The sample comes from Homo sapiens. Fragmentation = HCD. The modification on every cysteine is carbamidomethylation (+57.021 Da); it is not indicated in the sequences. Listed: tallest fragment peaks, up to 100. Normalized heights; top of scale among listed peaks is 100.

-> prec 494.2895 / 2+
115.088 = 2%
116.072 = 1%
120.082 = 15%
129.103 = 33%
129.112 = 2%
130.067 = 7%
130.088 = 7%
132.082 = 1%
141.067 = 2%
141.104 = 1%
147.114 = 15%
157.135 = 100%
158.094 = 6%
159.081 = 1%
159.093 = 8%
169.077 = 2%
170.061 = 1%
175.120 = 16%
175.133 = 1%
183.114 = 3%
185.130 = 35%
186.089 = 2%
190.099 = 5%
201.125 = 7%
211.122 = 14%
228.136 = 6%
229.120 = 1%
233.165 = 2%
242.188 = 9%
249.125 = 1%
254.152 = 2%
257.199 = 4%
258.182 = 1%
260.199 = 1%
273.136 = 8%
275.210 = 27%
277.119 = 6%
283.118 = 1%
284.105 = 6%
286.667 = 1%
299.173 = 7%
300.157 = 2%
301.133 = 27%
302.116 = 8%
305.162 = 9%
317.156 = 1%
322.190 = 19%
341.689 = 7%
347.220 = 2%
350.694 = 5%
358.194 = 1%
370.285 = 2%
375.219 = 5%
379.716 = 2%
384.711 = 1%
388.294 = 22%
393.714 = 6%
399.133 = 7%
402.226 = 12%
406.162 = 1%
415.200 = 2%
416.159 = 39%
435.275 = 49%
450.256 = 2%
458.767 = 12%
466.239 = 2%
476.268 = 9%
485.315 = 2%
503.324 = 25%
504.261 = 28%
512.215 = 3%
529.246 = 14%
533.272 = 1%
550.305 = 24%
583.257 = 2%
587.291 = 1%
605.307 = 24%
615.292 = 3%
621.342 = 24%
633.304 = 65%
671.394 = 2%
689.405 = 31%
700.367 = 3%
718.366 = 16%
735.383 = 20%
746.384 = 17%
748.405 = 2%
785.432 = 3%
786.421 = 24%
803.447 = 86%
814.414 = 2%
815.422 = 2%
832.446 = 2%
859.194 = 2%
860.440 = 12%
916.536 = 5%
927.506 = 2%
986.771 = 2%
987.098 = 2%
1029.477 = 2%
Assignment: ALNWDIKK, almost certain, 99%
Molecular formula: C46H74N12O12; Explained intensity: 55%; Bonds covered: 7 of 7; Protein match: DNA fragmentation factor subunit alpha (DFFA, O00273); Residues: 274-281; Species: Homo sapiens; Order not fixed by the main ion series: none
Fragment annotation: y1-H2O (129.103); y1-NH3 (130.088); y1 (147.114); a2 (157.135); imm W (159.093); b2 (185.130); internal DI-CO (201.125); internal LN (228.136); internal DI (229.120); internal IK (242.188); y2-H2O (257.199); y2-NH3 (258.182); internal NW-CO (273.136); y2 (275.210); b3 (299.173); internal NW (301.133); internal WD (302.116); y3-H2O (370.285); y3 (388.294); y6-NH3++ (393.714); y6++ (402.226); internal WDI (415.200); internal NWD (416.159); y7-NH3++ (450.256); y7++ (458.767); y4-H2O (485.315); y4 (503.324); internal LNWD (529.246); b5-NH3 (583.257); y5-H2O (671.394); y5 (689.405); y6-H2O (785.432); y6-NH3 (786.421); y6 (803.447); y7 (916.536)